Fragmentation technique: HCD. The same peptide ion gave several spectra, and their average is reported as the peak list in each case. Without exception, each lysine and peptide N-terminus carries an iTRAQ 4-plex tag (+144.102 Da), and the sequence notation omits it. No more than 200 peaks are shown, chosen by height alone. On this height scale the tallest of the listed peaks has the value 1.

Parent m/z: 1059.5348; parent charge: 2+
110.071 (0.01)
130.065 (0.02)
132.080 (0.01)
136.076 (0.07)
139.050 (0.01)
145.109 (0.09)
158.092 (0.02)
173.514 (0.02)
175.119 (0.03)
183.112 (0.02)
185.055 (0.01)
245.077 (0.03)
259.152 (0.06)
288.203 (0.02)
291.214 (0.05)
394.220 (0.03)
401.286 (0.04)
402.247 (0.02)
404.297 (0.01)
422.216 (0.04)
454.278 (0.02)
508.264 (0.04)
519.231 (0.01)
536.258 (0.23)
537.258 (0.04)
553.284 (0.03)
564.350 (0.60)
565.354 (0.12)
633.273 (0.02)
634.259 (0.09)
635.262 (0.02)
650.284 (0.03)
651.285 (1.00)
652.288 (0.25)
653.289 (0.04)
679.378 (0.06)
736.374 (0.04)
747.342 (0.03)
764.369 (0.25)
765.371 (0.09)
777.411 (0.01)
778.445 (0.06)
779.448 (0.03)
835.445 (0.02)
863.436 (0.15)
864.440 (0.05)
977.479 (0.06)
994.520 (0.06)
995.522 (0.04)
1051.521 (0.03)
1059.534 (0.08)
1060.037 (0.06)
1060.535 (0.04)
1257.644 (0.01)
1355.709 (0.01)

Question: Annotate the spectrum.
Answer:
  175.119 y1
  288.203 y2
  401.286 y3
  564.350 y4
  679.378 y5
  778.445 y6
  994.520 y8
  259.152 b1
  422.216 b2
  536.258 b3
  651.285 b4
  764.369 b5
  863.436 b6
  977.479 b7
  158.092 y1-NH3
  519.231 b3-NH3
  633.273 b4-H2O
  634.259 b4-NH3
  747.342 b5-NH3
  394.220 a2
  508.264 a3
  736.374 a5
  835.445 a6
  1059.534 precursor(2+)
  136.076 Imm-Y
  145.109 whole tag
  537.258 b3+i
  565.354 y4+i
  635.262 b4-NH3+i
  652.288 b4+i
  653.289 b4+2i
  765.371 b5+i
  779.448 y6+i
  864.440 b6+i
  995.522 y8+i
  1060.037 precursor(2+)+i
  1060.535 precursor(2+)+2i

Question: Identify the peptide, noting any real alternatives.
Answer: NYNDLVNFSEVDYLLR - 0.99

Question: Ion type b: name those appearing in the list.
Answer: b1, b2, b3, b4, b5, b6 and b7.

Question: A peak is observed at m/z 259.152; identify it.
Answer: For m/z 259.152, the assignment is b1: the first residue (N), charge 1+.

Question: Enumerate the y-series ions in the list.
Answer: y1, y2, y3, y4, y5, y6 and y8.